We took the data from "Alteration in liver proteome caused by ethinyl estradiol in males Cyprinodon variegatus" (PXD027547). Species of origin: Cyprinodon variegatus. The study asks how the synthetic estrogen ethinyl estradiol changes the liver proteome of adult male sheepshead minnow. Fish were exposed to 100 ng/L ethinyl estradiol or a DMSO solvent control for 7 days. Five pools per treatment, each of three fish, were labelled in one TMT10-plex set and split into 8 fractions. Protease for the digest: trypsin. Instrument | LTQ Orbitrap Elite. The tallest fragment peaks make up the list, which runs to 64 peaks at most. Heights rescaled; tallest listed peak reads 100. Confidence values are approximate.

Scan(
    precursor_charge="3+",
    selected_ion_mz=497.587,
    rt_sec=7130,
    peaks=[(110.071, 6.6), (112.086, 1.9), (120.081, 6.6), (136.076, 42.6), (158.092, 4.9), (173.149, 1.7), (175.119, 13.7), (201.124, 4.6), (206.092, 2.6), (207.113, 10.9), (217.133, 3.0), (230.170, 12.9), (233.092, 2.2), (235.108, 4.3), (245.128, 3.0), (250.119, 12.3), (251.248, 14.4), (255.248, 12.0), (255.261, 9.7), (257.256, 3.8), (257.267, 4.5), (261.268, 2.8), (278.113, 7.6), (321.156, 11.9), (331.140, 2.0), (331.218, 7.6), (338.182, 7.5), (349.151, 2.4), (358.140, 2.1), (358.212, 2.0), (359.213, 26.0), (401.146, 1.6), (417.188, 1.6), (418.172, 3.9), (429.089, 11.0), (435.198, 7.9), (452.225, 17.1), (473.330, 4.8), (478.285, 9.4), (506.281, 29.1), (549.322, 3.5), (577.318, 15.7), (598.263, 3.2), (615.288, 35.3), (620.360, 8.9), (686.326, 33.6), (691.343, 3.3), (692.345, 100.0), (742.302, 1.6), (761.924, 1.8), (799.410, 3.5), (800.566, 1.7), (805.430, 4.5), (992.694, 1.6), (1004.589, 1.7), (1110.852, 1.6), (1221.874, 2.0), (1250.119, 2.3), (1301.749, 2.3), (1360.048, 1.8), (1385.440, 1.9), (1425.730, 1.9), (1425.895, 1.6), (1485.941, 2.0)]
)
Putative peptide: [TMT6plex]-EFADIAYNYR, near certain, 99%
Mods: a TMT 6/10/11-plex tag on the N-terminus
Formula: C66[13C]4H100N15[15N]O20
Intensity explained: 76%
Organism: Cyprinodon variegatus
Order taken from the database: none
Identified fragments:
mz,ion
692.345,b4
136.076,imm. Y
615.288,y4
686.326,y5
506.281,b2
359.213,b1
452.225,y3
577.318,b3
175.119,y1
230.170,tag ion
250.119,internal YN-CO
321.156,y2-NH3
207.113,internal AY-CO
478.285,a2
435.198,y3-NH3
278.113,internal YN
331.218,a1
338.182,y2
120.081,imm. F
158.092,y1-NH3
805.430,b5
235.108,internal AY
799.410,y6
549.322,a3
598.263,y4-NH3
349.151,internal AYN
112.086,imm. R-NH3